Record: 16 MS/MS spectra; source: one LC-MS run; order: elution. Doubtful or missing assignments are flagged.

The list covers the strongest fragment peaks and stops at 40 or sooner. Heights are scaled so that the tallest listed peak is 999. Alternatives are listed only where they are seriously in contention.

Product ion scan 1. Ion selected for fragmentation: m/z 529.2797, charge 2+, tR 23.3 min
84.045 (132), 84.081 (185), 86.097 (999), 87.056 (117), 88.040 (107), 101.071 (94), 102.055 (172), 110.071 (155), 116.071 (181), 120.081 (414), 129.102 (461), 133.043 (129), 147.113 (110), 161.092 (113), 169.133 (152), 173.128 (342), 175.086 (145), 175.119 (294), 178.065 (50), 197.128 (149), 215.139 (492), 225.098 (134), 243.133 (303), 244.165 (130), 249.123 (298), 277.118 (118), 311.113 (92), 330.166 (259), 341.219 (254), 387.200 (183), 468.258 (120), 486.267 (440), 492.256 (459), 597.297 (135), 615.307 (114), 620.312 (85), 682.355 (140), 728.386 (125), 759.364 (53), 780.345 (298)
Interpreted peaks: 116.071 -> y1, 215.139 -> y2, 615.307 -> y6, 330.166 -> b3, 728.386 -> b7, 197.128 -> y2-H2O, 597.297 -> y6-H2O, 173.128 -> a2, 84.045 -> imm. E-H2O, 86.097 -> imm. L/I, 88.040 -> imm. D, 102.055 -> imm. E
Peptide matches:
1) TVELDVADVP, good, 90%
PTMs: none; Chemical formula: C46H76N10O18; Monoisotopic mass: 1056.5339 Da; Intensity explained: 37%; Bonds covered: 5 of 9; Organism: Homo sapiens; Neutral mass: 1056.545 Da

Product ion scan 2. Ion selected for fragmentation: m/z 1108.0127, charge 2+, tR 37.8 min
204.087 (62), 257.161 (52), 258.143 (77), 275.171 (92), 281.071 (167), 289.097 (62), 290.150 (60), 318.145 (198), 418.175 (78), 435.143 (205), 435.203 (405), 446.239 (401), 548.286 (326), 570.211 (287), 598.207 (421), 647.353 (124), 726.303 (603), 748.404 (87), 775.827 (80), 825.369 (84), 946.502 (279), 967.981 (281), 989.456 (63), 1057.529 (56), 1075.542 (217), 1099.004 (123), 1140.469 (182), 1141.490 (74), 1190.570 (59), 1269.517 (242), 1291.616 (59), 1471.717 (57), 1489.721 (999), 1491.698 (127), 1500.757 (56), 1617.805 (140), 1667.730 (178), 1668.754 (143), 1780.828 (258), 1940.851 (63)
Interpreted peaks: 275.171 -> y2, 435.203 -> y3, 548.286 -> y4, 647.353 -> y5, 748.404 -> y6, 946.502 -> y8, 1075.542 -> y9, 1190.570 -> y10, 1291.616 -> y11, 1489.721 -> y13, 1617.805 -> y14, 967.981 -> y17^2+, 281.071 -> b2, 435.143 -> b4, 598.207 -> b5, 726.303 -> b6, 1140.469 -> b10, 1269.517 -> b11, 1667.730 -> b15, 1780.828 -> b16, 1940.851 -> b17, 257.161 -> y2-H2O, 258.143 -> y2-NH3, 418.175 -> y3-NH3, 1057.529 -> y9-H2O, 1471.717 -> y13-H2O, 775.827 -> b14-H2O^2+, 825.369 -> b15-H2O^2+, 570.211 -> a5, 1099.004 -> prec-H2O^2+, 289.097 -> internal C[+57.0215]Q, 318.145 -> internal PGY, 446.239 -> internal PGYK
Peptide matches:
1) C[+39.9949]HPGYKPTTDEPTTVIC[+57.0215]QK, fair, 75%
Neutral mass: 2214.011 Da

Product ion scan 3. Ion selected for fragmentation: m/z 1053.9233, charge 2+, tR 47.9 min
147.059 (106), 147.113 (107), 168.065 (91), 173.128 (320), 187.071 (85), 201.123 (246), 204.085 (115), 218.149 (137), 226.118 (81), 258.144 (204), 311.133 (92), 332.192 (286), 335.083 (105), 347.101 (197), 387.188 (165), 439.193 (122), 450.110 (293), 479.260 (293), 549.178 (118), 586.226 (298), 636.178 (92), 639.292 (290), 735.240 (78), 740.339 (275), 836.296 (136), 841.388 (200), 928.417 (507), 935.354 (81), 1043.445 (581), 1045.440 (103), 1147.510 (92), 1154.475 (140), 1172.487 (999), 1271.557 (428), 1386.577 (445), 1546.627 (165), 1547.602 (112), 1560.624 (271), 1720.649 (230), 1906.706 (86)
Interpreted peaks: 147.113 -> y1, 218.149 -> y2, 332.192 -> y3, 479.260 -> y4, 639.292 -> y5, 740.339 -> y6, 841.388 -> y7, 928.417 -> y8, 1043.445 -> y9, 1172.487 -> y10, 1271.557 -> y11, 1386.577 -> y12, 1560.624 -> y13, 1720.649 -> y14, 1906.706 -> y16, 201.123 -> b2, 258.144 -> b3, 387.188 -> b4, 836.296 -> b7, 935.354 -> b8, 1154.475 -> y10-H2O, 173.128 -> a2, 187.071 -> internal GE, 335.083 -> internal C[+57.0215]C[+71.0371], 347.101 -> internal GEC[+57.0215], 450.110 -> internal C[+57.0215]C[+71.0371]D, 549.178 -> internal C[+57.0215]C[+71.0371]DV
Peptide matches:
1) SLGEC[+57.0215]C[+71.0371]DVEDSTTC[+57.0215]FNAK, good, 90%
PTMs: carbamidomethylation on C5, propionamide on C6 and carbamidomethylation on C14; Chemical formula: C83H131N23O35S3; Monoisotopic mass: 2105.8340 Da; Intensity explained: 82%; Bonds covered: 16 of 17; Organism: Homo sapiens; Neutral mass: 2105.832 Da

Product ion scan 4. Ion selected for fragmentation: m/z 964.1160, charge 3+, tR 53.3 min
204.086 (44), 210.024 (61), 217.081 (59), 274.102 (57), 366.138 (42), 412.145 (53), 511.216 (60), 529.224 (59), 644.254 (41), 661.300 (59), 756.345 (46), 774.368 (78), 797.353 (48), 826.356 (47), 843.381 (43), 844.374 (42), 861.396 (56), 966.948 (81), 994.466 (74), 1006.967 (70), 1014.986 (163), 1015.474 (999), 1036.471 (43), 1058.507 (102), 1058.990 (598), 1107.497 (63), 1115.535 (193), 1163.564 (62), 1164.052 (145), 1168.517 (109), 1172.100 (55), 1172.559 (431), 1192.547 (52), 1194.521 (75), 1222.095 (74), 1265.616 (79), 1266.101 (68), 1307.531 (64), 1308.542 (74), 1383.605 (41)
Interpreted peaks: 994.466 -> y8, 797.353 -> y13^2+, 966.948 -> y16^2+, 1015.474 -> y17^2+, 1058.990 -> y18^2+, 1115.535 -> y19^2+, 1172.559 -> y20^2+, 1222.095 -> y21^2+, 1265.616 -> y22^2+, 217.081 -> b2, 274.102 -> b3, 774.368 -> b8, 861.396 -> b9, 1006.967 -> y17-NH3^2+, 1163.564 -> y20-H2O^2+, 1164.052 -> y20-NH3^2+, 529.224 -> b6-H2O, 644.254 -> b7-NH3, 756.345 -> b8-H2O, 843.381 -> b9-H2O, 844.374 -> b9-NH3
Peptide matches:
1) SEGSSVNLSPPLEQC[+57.0215]VPDRGQ[+0.9840]QYQ[+0.9840]GR, speculative, 30%
2) SEGSSVNLSPPLEQC[+57.0215]VPDRGQ[+0.9840]Q[+0.9840]YQGR, speculative, 25%
3) SEGSSVNLSPPLEQC[+57.0215]VPDRGQQ[+0.9840]YQ[+0.9840]GR, speculative, 25%
The fragments leave the site open.
Neutral mass: 2889.326 Da

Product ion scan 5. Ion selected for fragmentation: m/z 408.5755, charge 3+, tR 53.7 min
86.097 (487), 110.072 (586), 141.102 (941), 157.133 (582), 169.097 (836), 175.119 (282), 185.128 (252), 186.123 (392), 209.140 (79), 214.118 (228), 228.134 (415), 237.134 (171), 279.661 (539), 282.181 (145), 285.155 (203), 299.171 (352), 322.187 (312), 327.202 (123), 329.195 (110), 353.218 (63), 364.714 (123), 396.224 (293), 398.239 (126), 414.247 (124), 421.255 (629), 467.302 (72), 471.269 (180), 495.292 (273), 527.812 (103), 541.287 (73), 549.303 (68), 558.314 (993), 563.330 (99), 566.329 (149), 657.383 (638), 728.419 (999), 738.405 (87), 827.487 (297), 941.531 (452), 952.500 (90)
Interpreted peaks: none
Peptide matches: no reliable match
Neutral mass: 1222.705 Da

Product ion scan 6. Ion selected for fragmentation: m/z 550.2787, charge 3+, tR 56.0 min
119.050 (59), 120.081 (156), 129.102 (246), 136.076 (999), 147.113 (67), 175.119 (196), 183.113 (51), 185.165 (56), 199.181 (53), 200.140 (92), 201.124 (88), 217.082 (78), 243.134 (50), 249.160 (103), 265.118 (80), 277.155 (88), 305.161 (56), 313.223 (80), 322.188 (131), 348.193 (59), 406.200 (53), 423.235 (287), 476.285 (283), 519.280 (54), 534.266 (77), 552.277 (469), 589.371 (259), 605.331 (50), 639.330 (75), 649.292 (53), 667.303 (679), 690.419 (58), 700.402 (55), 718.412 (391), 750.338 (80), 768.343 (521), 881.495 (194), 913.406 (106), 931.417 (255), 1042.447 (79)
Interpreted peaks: 175.119 -> y1, 322.188 -> y2, 423.235 -> y3, 552.277 -> y4, 667.303 -> y5, 931.417 -> y7, 200.140 -> b2, 313.223 -> b3, 476.285 -> b4, 589.371 -> b5, 718.412 -> b6, 305.161 -> y2-NH3, 534.266 -> y4-H2O, 649.292 -> y5-H2O, 750.338 -> y6-H2O, 913.406 -> y7-H2O, 1042.447 -> y8-H2O, 183.113 -> b2-NH3, 700.402 -> b6-H2O, 690.419 -> a6, 217.082 -> internal TD, 243.134 -> internal LQ[+0.9840], 249.160 -> internal LY-CO, 265.118 -> internal YT, 277.155 -> internal LY, 348.193 -> internal ALY, 406.200 -> internal YLQ[+0.9840], 519.280 -> internal LYLQ[+0.9840], 120.081 -> imm. F, 136.076 -> imm. Y
Peptide matches:
1) KALYLQ[+0.9840]YTDETFR, firm, 98%
PTMs: deamidation on Q6; Chemical formula: C76H113N17O24; Monoisotopic mass: 1647.8144 Da; Intensity explained: 79%; Bonds covered: 10 of 12; Organism: Homo sapiens; Neutral mass: 1647.814 Da

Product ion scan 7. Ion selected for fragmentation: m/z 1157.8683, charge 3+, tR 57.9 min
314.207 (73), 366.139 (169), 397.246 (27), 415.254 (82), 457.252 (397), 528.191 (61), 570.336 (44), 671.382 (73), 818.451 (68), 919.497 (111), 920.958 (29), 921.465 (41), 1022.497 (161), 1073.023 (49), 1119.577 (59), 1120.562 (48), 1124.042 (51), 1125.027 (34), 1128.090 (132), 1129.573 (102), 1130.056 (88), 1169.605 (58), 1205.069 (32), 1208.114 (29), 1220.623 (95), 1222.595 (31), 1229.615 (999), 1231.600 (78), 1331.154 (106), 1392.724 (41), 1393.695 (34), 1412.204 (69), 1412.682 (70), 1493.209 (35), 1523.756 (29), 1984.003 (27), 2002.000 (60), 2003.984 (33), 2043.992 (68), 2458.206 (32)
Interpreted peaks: none
Peptide matches: not identified
Neutral mass: 3470.583 Da

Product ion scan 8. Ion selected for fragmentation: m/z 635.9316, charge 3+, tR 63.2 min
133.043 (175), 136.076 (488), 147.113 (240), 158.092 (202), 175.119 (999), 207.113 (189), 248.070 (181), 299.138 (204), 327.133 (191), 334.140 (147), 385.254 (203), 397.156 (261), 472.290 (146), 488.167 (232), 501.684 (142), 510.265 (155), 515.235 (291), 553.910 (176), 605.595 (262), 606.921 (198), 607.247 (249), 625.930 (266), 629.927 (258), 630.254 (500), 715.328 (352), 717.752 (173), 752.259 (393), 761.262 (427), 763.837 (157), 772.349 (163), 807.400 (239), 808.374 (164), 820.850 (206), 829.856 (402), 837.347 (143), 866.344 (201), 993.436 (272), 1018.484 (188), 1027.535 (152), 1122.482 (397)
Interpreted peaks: none
Peptide matches: none found
Neutral mass: 1904.773 Da

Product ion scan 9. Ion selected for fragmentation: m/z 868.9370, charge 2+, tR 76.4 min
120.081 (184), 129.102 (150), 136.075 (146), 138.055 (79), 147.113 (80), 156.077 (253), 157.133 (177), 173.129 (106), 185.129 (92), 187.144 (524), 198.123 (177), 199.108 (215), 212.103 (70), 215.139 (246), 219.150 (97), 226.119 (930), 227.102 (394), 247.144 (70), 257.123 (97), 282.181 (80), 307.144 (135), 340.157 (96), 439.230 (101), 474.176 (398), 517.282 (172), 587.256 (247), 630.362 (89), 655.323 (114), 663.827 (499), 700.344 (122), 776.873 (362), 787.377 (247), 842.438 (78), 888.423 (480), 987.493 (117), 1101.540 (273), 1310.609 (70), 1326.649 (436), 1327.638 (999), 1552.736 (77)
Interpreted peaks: 156.077 -> y1, 257.123 -> y2, 474.176 -> y4, 587.256 -> y5, 700.344 -> y6, 787.377 -> y7, 888.423 -> y8, 987.493 -> y9, 1101.540 -> y10, 1326.649 -> y12, 663.827 -> y12^2+, 1552.736 -> y14, 776.873 -> y14^2+, 185.129 -> b2, 282.181 -> b3, 157.133 -> a2, 198.123 -> internal PQ-CO, 199.108 -> internal PQ[+0.9840]-CO, 226.119 -> internal PQ, 227.102 -> internal PQ[+0.9840], 439.230 -> internal PQNV
Peptide matches:
1) ALPQ[+0.9840]PQNVTSLLGC[+57.0215]TH, good, 95%
PTMs: deamidation on Q4 and carbamidomethylation on C14; Chemical formula: C74H121N21O25S; Monoisotopic mass: 1735.8563 Da; Intensity explained: 62%; Bonds covered: 12 of 15; Organism: Homo sapiens; Neutral mass: 1735.859 Da

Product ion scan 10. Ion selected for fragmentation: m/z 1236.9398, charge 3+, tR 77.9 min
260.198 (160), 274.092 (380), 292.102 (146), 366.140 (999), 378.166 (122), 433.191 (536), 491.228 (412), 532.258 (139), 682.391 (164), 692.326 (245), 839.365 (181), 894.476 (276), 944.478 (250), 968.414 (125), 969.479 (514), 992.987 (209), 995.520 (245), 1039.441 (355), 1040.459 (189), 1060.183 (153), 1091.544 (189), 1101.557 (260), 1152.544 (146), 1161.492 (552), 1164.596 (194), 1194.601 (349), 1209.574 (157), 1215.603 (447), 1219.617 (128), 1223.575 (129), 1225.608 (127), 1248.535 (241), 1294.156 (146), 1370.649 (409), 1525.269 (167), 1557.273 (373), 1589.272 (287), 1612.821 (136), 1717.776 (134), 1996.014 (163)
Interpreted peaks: 260.198 -> y2, 944.478 -> y15^2+, 1589.272 -> y26^2+, 433.191 -> b3, 532.258 -> b4, 992.987 -> b16^2+, 1091.544 -> y18-NH3^2+, 1215.603 -> prec-CH4SO^3+
Peptide matches:
1) WVM[+15.9949]VPMM[+31.9898]SLHHLTIPYFRDEELSC[+57.0215]TVVELK, speculative, 15%
2) WVM[+15.9949]VPM[+31.9898]MSLHHLTIPYFRDEELSC[+57.0215]TVVELK, speculative, 15%
3) W[+15.9949]VMVPMM[+31.9898]SLHHLTIPYFRDEELSC[+57.0215]TVVELK, speculative, 5%
The fragments leave the site open.
Neutral mass: 3707.798 Da

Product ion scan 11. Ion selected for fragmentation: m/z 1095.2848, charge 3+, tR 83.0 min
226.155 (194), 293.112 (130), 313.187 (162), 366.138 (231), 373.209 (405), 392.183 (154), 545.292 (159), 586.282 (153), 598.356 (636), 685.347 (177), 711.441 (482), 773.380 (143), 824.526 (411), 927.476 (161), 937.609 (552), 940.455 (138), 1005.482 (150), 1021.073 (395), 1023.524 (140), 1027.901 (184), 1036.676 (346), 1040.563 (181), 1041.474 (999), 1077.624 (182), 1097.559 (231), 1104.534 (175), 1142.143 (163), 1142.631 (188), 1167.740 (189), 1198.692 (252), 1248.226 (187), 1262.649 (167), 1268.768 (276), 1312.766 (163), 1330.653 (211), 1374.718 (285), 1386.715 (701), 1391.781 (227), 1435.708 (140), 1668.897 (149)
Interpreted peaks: 685.347 -> y10^2+
Peptide matches:
1) LWKNVILC[+57.0215]LPKSYIALLHYWEFLFSK selected as M+2, tentative, 45%
2) LWKN[+0.9840]VILC[+57.0215]LPKSYIALLHYWEFLFSK selected as M+1, speculative, 5%
The 1 Da shift has two readings: isotope or deamidation.
Neutral mass: 3282.833 Da (M+2 peak)

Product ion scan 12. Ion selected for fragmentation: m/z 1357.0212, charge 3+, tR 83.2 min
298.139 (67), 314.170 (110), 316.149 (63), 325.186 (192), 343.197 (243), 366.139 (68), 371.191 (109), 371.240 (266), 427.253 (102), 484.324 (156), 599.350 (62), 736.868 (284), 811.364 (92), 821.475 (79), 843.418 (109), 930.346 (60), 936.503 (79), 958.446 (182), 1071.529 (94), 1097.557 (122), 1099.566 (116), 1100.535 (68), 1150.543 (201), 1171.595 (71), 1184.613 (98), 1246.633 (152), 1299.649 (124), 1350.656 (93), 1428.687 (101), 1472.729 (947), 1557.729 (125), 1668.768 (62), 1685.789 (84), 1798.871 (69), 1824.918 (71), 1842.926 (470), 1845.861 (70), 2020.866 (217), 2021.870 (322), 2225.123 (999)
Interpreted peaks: 821.475 -> y7, 936.503 -> y8, 1099.566 -> y9, 1246.633 -> y10, 1472.729 -> y12, 736.868 -> y12^2+, 1842.926 -> y16, 1824.918 -> y16-H2O, 371.191 -> internal EAGI
Peptide matches:
1) DLEIEVVLFHPNYNIN[+0.9840]GKKEAGIPEFYDYDVALIK selected as M+2, tentative, 40%
2) DLEIEVVLFHPNYN[+0.9840]INGKKEAGIPEFYDYDVALIK selected as M+2, speculative, 5%
3) DLEIEVVLFHPN[+0.9840]YNINGKKEAGIPEFYDYDVALIK selected as M+2, speculative, 5%
Neutral mass: 4068.042 Da (M+2 peak)

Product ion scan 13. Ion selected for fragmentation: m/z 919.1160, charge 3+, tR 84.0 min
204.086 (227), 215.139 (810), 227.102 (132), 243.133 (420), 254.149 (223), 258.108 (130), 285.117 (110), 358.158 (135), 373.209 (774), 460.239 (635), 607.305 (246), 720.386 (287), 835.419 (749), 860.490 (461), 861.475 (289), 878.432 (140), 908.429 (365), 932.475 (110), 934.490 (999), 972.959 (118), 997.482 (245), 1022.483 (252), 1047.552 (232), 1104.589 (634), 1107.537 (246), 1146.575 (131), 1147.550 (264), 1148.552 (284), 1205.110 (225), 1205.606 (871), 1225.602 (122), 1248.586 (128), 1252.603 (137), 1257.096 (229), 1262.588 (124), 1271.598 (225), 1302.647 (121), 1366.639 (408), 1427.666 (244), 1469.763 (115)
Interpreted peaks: 373.209 -> y3, 460.239 -> y4, 607.305 -> y5, 720.386 -> y6, 835.419 -> y7, 934.490 -> y8, 1047.552 -> y9, 1104.589 -> y10, 1366.639 -> y12, 997.482 -> y17^2+, 1257.096 -> y22^2+, 243.133 -> b2, 358.158 -> b3, 1147.550 -> b10, 1148.552 -> b20^2+, 1302.647 -> y12-CH4SO, 1248.586 -> y22-NH3^2+, 215.139 -> a2, 227.102 -> internal PE, 258.108 -> internal EQ
Peptide matches:
1) IEDGFSLKEQLQ[+0.9840]DM[+15.9949]GLVDLFSPEK, tentative, 60%
2) IEDGFSLKEQ[+0.9840]LQDM[+15.9949]GLVDLFSPEK, speculative, 35%
The fragments leave the site open.
Organism: Homo sapiens; Neutral mass: 2754.326 Da

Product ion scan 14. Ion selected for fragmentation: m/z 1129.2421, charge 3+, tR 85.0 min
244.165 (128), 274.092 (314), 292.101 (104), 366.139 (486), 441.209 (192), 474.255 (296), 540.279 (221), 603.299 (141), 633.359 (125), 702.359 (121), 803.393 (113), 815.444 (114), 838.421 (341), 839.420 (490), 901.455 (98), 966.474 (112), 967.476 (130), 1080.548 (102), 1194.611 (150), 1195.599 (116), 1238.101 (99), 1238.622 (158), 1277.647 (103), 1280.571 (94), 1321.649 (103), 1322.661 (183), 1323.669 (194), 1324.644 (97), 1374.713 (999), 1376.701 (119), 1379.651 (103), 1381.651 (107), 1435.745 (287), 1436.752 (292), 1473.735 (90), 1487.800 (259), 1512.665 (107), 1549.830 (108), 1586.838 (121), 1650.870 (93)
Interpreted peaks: 474.255 -> y4, 603.299 -> y5, 702.359 -> y6, 815.444 -> y7, 1277.647 -> y11, 1374.713 -> y12, 1487.800 -> y13, 1586.838 -> y14, 441.209 -> b4, 540.279 -> b5, 1280.571 -> b11, 1379.651 -> b12
Peptide matches:
1) SPQQVFSTEFEVKEYVLPSFEVIVEPTEK, good, 90%
PTMs: none; Chemical formula: C157H237N33O50; Monoisotopic mass: 3384.7017 Da; Intensity explained: 36%; Bonds covered: 12 of 28; Organism: Homo sapiens; Neutral mass: 3384.704 Da

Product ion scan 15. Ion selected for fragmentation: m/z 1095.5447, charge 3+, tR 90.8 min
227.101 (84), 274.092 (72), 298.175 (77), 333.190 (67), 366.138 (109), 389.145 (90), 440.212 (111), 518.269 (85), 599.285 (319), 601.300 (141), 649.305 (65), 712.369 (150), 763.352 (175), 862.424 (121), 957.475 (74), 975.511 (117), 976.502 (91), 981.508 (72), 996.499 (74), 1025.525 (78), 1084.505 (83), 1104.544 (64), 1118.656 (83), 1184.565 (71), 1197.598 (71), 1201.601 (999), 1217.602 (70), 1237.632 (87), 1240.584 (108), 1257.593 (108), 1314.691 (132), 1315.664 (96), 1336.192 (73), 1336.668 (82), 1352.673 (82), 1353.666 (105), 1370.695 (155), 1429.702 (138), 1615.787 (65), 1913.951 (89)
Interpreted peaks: 333.190 -> y2, 518.269 -> y4, 649.305 -> y5, 763.352 -> y6, 862.424 -> y7, 975.511 -> y8, 1104.544 -> y9, 1201.601 -> y10, 601.300 -> y10^2+, 1314.691 -> y11, 1429.702 -> y12, 1615.787 -> y13, 1184.565 -> y10-NH3, 1084.505 -> b10-H2O, 1240.584 -> b12-H2O, 1353.666 -> b13-H2O, 227.101 -> internal PE, 298.175 -> internal PLS, 389.145 -> internal SWD
Peptide matches:
1) QDSLSSQN[+0.9840]QLGVLPLSWDIPELVNMGQWK selected as M+1, speculative, 35%
2) QDSLSSQ[+0.9840]NQLGVLPLSWDIPELVNMGQWK selected as M+1, speculative, 5%
Neutral mass: 3283.612 Da (M+1 peak)

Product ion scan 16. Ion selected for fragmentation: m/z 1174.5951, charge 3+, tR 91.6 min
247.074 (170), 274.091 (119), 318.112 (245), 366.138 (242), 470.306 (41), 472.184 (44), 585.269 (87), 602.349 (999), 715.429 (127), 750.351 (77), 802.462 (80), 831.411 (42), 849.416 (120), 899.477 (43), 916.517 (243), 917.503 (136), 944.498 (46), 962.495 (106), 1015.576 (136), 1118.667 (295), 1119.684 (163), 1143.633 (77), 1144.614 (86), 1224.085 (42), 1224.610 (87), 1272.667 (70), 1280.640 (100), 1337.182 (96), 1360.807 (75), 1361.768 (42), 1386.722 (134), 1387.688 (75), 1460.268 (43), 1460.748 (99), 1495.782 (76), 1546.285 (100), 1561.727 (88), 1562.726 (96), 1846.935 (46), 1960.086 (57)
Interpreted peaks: 602.349 -> y6, 715.429 -> y7, 802.462 -> y8, 916.517 -> y9, 1015.576 -> y10, 1143.633 -> y11, 1272.667 -> y12, 1561.727 -> y14, 1224.085 -> y22^2+, 1280.640 -> y23^2+, 1337.182 -> y24^2+, 1386.722 -> y25^2+, 1460.268 -> y26^2+, 1495.782 -> y27^2+, 1546.285 -> y28^2+, 247.074 -> b2, 318.112 -> b3, 750.351 -> b7, 849.416 -> b8, 962.495 -> b9, 1460.748 -> b26^2+, 899.477 -> y9-NH3, 585.269 -> b6-H2O, 831.411 -> b8-H2O, 944.498 -> b9-H2O, 1144.614 -> b11-H2O, 1562.726 -> y14 M+1
Peptide matches:
1) DMALTAFVLISLQ[+0.9840]EAKDIC[+57.0215]EEQVNSLPGSITK, fair, 70%
2) DMALTAFVLISLQEAKDIC[+57.0215]EEQ[+0.9840]VNSLPGSITK, speculative, 10%
The fragments leave the site open.
Organism: Homo sapiens; Neutral mass: 3520.763 Da

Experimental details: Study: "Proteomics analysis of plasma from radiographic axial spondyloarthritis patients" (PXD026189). Organism: Homo sapiens. Experimental condition: material: depleted plasma; treatment: adalimumab; clinical group: axial spondyloarthritis, non-responder. Enzymatic digestion was performed using trypsin. Mass spectrometer: Q Exactive HF.